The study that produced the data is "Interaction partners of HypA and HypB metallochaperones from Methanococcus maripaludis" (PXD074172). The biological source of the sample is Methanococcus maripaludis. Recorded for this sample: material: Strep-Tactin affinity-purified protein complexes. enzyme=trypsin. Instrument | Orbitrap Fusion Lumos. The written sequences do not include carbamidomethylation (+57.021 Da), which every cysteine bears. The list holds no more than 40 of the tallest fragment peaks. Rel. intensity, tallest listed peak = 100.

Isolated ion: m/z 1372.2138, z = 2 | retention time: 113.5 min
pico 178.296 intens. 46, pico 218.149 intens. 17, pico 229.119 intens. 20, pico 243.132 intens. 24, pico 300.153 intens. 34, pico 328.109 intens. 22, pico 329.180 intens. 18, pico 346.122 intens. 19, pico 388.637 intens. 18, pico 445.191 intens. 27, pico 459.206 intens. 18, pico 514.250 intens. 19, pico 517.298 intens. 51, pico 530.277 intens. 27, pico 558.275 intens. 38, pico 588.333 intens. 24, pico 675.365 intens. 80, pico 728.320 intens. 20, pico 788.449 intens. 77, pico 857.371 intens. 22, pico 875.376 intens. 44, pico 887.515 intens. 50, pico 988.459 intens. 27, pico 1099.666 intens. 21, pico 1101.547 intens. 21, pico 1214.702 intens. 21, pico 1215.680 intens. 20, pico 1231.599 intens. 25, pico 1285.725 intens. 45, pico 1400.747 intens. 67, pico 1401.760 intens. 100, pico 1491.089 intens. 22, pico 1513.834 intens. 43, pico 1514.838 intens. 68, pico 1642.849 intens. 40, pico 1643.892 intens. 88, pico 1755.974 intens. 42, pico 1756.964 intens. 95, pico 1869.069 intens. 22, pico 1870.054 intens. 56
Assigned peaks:
y2: 218.149
b2: 229.119
EI internal: 243.132
GEI internal: 300.153
y3-H2O: 329.180
EDT internal: 346.122
b4: 445.191
EDTL internal: 459.206
y5: 517.298
a5: 530.277
b5: 558.275
y6: 588.333
y7: 675.365
b7-H2O: 728.320
y8: 788.449
b8-H2O: 857.371
b8: 875.376
y9: 887.515
b9: 988.459
y11: 1099.666
b10: 1101.547
y12: 1214.702
y13: 1285.725
y14: 1400.747
y14 iso1: 1401.760
y15: 1513.834
y15 iso1: 1514.838
y17: 1755.974
y18: 1869.069
Leading candidate: VEDTLMGEILEIDADLVVLSAGLEAK [very high, 99%]
Elemental formula: C120H203N27O43S; Calculated mass: 2742.4249 Da; Matched intensity: 71%; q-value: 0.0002; Species: Methanococcus maripaludis; Observed mass: 2742.413 Da; Stretches of unproven order: V1-E2, D3-T4, M6-E8, L16-V17, G22-E24, A25-K26